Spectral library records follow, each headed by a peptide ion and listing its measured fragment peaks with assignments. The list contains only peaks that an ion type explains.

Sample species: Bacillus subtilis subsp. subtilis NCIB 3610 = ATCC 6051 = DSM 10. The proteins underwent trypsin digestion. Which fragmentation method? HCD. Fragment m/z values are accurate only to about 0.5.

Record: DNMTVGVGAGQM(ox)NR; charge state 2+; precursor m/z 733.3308
230.17|100.0% b2
343.15|11.8% b3-H2O
361.03|19.3% b3
375.19|11.5% y7^2
444.13|57.8% b4-H2O
462.15|11.8% b4
543.19|24.3% b5-H2O
621.34|20.1% y5
692.27|12.4% y6
749.22|79.0% y7
750.30|19.9% y7 M+1
848.29|21.5% y8
905.29|80.9% y9
906.31|23.3% y9 M+1
1004.43|24.7% y10
1105.54|15.0% y11
How sure: high